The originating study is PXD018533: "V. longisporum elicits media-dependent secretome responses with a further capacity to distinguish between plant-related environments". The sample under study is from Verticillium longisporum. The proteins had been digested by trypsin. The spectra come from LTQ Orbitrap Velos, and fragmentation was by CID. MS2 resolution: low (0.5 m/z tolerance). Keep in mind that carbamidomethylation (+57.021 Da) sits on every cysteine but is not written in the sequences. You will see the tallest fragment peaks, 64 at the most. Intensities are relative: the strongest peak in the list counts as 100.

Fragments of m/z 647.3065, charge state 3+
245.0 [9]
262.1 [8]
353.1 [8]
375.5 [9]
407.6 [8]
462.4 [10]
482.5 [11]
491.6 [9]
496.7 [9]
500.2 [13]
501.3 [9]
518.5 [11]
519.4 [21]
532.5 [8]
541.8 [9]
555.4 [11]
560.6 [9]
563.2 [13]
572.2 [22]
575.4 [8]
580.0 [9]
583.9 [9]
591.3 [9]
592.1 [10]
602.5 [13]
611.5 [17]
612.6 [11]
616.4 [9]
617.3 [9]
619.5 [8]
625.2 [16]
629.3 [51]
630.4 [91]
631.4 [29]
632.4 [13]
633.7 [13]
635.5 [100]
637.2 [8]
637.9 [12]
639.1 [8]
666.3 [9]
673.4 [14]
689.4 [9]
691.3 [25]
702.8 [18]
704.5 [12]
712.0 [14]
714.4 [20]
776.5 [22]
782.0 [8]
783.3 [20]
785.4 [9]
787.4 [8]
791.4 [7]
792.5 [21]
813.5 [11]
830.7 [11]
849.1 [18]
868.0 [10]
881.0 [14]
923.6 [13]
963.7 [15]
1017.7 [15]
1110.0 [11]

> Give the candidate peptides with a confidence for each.
  EIQFNQAWMTQMGIDK (confidence 99%)

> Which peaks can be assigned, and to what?
262.1 (y2) | 375.5 (y3) | 563.2 (y5) | 691.3 (y6) | 792.5 (y7) | 923.6 (y8) | 462.4 (y8²⁺) | 555.4 (y9²⁺) | 712.0 (y12²⁺) | 785.4 (y13²⁺) | 518.5 (b4) | 1017.7 (b8) | 689.4 (b11²⁺) | 783.3 (b13²⁺) | 673.4 (y6-H2O) | 353.1 (b3-H2O) | 813.5 (b7-H2O)

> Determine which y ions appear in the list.
y2, y3, y5, y6, y7, y8, y9, y12 and y13.

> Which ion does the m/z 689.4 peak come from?
The peak at m/z 689.4 comes from b11²⁺, that is, the first 11 residues (EIQFNQAWMTQ), charge 2+.